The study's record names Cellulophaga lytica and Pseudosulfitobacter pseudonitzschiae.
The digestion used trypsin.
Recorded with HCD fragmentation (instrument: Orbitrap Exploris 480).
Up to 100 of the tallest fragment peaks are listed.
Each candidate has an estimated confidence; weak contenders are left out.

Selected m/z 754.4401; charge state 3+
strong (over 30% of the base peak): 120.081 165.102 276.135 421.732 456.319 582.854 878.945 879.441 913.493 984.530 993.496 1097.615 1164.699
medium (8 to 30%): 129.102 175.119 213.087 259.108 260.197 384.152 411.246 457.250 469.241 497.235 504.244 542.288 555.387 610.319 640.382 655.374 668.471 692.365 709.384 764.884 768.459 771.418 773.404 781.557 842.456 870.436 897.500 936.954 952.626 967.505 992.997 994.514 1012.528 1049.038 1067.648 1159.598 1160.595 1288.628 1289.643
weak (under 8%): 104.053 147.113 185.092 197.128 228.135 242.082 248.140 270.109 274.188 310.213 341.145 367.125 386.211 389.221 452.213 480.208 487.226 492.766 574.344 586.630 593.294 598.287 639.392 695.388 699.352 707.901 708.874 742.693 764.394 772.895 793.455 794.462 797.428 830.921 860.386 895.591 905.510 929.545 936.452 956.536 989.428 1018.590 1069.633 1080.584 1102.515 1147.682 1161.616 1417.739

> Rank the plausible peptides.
{"KNINIGMAAALPDGNLIVPVIK": "99%"}

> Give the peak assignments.
147.113: y1 +K
260.197: y2 +I
456.319: y4 +PV
555.387: y5 +V
668.471: y6 +I
781.557: y7 +L
895.591: y8 +N
952.626: y9 +G
1067.648: y10 +D
1164.699: y11 +P
582.854: y11²⁺
639.392: y12²⁺ +L
640.382: b6
771.418: b7 +M
386.211: b7²⁺
842.456: b8 +A
421.732: b8²⁺
913.493: b9 +A
457.250: b9²⁺
984.530: b10 +A
492.766: b10²⁺
1097.615: b11 +L
797.428: b16²⁺
129.102: y1-H2O
1147.682: y11-NH3
574.344: y11-NH3²⁺
967.505: b10-NH3
1080.584: b11-NH3
956.536: a10
185.092: int. PD-CO
197.128: int. VP
213.087: int. PD
228.135: int. NI
270.109: int. PDG
310.213: int. IVP
384.152: int. PDGN
497.235: int. PDGNL
610.319: int. PDGNLI
104.053: M immonium
Likely co-fragmented peptide: FQLDPDQKEFDEIIMHVR (3+), giving y1 175.119, y2 274.188, b2 276.135, b3 389.221, y3 411.246, b4 504.244, y4 542.288, y5 655.374, y6 768.459, y7 897.500, y8 1012.528, y9 1159.598, y10 1288.628